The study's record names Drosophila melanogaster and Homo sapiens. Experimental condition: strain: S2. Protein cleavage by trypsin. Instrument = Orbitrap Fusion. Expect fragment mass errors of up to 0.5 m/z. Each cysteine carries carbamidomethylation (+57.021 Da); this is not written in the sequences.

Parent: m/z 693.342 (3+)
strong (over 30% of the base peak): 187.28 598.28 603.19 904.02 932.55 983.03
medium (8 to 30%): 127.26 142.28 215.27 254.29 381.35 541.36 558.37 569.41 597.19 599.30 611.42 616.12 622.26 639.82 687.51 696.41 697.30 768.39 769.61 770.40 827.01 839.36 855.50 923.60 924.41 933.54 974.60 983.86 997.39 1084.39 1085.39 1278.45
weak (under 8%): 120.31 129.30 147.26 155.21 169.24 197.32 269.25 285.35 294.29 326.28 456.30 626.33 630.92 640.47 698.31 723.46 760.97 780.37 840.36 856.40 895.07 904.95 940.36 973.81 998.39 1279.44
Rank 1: ITGPGNFIGHSGTAAVGCSFK
ID confidence: firm
Modified residues: only the fixed ones | Elemental formula: C91H140N26O28S | Monoisotopic mass: 2077.0051 Da | Bond coverage: 17 of 20 | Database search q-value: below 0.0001 | Source protein: FACT complex subunit Ssrp1 (Ssrp, Q05344) | Taxon: Drosophila melanogaster | Neutral mass: 2077.004 Da
Annotation:
- y19^2+, 932.55
- y20^2+, 983.03
- a2, 187.28
- y18^2+, 904.02
- y5, 598.28
- y18^3+, 603.19
- y17^2+, 855.50
- b2, 215.27
- y6, 697.30
- y11, 1084.39
- y7, 768.39
- y19-18^2+ or y9-17, 923.60
- y10, 997.39
- y14^2+, 696.41
- y8, 839.36
- y19^3+, 622.26
- y4 or b11^2+, 541.36
- y16^2+, 827.01
- b3-18, 254.29
- y12^2+ or b13-18^2+, 611.42
- y13^2+, 639.82
- y13, 1278.45
- y5 13C, 599.30
- y3, 381.35
- y11 13C, 1085.39
- y18-18^2+, 895.07
- y2, 294.29
- y1, 147.26
- y9, 940.36
- y6 13C, 698.31
- y10 13C, 998.39
- y13-18^2+, 630.92
- y13 13C, 1279.44
- y8 13C, 840.36